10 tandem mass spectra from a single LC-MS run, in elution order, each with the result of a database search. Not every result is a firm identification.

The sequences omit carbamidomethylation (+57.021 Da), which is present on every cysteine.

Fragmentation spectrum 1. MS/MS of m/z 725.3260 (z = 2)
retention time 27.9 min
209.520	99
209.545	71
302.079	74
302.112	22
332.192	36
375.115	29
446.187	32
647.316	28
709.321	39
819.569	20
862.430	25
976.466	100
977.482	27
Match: GDSDVNSQDSIGQK - probable, 90%
Precursor error: -0.3 ppm | Matched intensity: 32% | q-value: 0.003 | Protein match: histidine kinase (BSQ49_00160, A0A3S6QLU3) | Position in protein: 102-115
What each peak is:
ion	m/z
y3	332.192
b4	375.115
y8	862.430
y9	976.466

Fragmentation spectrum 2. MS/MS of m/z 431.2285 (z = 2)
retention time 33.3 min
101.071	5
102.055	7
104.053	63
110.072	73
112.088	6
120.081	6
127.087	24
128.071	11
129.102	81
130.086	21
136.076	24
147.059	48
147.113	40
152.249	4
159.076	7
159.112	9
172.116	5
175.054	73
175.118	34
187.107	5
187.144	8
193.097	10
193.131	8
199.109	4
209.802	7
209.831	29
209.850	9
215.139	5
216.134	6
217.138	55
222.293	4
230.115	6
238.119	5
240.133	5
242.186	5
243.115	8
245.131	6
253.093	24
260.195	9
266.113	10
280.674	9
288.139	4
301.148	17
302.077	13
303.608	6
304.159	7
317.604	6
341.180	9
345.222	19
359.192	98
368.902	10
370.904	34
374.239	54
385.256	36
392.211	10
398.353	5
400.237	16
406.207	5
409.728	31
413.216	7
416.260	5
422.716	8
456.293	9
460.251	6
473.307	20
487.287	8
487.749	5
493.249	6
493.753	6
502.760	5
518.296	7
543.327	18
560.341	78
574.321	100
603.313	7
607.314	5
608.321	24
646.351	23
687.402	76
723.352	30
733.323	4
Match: no confident match

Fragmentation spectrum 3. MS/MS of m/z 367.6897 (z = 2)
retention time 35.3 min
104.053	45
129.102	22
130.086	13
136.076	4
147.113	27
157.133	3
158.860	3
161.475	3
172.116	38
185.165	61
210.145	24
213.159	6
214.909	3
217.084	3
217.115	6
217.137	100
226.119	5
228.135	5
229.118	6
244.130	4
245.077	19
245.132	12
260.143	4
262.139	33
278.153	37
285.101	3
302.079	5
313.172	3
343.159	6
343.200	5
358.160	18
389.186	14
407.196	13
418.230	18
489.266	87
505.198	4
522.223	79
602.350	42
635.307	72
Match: no confident match

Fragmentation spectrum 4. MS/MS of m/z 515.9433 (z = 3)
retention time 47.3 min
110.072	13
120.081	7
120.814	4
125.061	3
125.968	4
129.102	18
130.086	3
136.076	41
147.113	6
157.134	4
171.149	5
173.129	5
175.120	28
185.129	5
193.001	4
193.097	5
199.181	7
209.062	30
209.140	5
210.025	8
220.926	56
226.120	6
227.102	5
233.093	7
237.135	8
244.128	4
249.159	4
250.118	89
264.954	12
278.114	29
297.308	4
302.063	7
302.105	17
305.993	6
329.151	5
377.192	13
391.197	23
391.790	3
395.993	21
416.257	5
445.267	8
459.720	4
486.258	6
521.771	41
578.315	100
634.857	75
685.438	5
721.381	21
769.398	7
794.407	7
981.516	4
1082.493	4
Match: NYIIAANPTRQER - probable, 90%
Precursor error: +1.4 ppm | Matched intensity: 55% | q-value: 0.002 | Protein match: Large ribosomal subunit protein bL33 (rpmG, A0A3Q8C8U2) | Position in protein: 17-29
What each peak is:
ion	m/z
imm. Y	136.076
IA-CO internal	157.134
y1	175.120
IA internal	185.129
a2	250.118
b2	278.114
b3	391.197
y8 2+	486.258
y9 2+	521.771
y10 2+	578.315
y11 2+	634.857
y6-NH3	769.398

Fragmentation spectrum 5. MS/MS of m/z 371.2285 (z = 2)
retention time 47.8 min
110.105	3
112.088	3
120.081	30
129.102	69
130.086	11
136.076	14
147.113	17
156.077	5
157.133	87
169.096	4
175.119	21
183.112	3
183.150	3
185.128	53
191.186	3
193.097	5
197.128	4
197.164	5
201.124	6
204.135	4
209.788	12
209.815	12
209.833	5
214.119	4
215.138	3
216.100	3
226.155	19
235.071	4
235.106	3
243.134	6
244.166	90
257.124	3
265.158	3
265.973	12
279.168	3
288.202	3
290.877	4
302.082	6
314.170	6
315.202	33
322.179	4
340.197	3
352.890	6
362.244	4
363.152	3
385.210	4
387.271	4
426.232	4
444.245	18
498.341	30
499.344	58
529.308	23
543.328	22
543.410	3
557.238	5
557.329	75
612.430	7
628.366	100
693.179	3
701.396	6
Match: IALEAPK - probable, 95%
Precursor error: -1.1 ppm | Matched intensity: 62% | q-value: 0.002
What each peak is:
ion	m/z
y1-H2O	129.102
y1-NH3	130.086
y1	147.113
a2	157.133
AP internal	169.096
b2	185.128
LE-CO internal	215.138
y2-H2O	226.155
LE internal	243.134
y2	244.166
y5 2+	279.168
ALE internal	314.170
y3	315.202
ALEA internal	385.210
y4-H2O	426.232
y4	444.245
y5	557.329
y6	628.366

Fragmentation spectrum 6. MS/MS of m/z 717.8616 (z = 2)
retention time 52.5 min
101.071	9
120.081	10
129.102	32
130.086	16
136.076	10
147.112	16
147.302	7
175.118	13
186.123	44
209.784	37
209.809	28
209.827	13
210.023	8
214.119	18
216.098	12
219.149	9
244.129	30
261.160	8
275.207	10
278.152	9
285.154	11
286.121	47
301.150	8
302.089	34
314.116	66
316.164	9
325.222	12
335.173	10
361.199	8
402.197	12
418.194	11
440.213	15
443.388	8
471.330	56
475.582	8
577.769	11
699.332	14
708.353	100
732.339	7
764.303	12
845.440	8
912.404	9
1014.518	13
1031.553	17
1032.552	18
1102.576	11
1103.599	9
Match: no confident match

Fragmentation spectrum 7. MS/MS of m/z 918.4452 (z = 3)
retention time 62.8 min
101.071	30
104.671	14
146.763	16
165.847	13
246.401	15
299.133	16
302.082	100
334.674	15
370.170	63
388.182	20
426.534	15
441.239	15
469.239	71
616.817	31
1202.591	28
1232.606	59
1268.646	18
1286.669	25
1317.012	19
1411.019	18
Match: no confident match

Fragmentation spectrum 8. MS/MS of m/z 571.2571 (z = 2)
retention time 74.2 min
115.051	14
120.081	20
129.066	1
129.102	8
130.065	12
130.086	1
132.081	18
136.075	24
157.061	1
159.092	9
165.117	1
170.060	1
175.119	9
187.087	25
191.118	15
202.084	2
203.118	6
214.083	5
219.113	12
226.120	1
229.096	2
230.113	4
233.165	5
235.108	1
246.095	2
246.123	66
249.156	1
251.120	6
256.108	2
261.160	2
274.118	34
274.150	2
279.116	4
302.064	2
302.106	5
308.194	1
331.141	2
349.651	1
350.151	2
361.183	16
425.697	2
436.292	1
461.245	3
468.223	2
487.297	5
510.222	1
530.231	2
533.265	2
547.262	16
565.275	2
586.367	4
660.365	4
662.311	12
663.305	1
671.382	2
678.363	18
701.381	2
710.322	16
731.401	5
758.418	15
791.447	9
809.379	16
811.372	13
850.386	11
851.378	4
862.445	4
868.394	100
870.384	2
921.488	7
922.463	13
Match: unassigned

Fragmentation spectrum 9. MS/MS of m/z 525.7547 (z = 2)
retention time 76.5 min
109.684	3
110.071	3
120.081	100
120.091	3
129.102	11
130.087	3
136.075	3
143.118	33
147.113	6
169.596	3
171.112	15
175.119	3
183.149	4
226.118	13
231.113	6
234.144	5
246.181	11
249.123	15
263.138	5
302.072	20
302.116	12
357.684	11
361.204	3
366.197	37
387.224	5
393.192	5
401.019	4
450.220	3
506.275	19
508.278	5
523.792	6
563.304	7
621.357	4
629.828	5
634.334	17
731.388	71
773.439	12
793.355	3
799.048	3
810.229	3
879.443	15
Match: DGFPQLSMR - probable, 90%
Precursor error: -1.5 ppm | Matched intensity: 56% | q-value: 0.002 | Protein match: Methyltransferase (BSQ49_08475, A0A3S6QQ66) | Position in protein: 16-24
What each peak is:
ion	m/z
imm. F	120.081
y1	175.119
PQ internal	226.118
b3-H2O	302.116
y6-NH3 2+	357.684
y6 2+	366.197
y3	393.192
y4	506.275
y5	634.334
y6	731.388

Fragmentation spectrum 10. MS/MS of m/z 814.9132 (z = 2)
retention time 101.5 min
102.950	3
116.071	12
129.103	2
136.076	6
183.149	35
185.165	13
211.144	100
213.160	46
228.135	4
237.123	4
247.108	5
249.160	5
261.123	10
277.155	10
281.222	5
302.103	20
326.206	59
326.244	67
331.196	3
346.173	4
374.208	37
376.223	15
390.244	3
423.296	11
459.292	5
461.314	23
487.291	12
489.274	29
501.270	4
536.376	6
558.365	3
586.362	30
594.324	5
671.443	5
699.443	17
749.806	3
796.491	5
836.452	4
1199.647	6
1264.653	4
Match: not identified

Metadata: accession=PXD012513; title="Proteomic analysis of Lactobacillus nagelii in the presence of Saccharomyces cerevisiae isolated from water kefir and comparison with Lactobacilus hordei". Recorded for this sample: organism: Liquorilactobacillus hordei; strain: TMW 1.1822; material: whole culture cells; treatment: none (single culture); time: 10 hour; medium: water kefir medium. Digestion was done with trypsin. The instrument was Q Exactive HF, and the fragmentation method was HCD.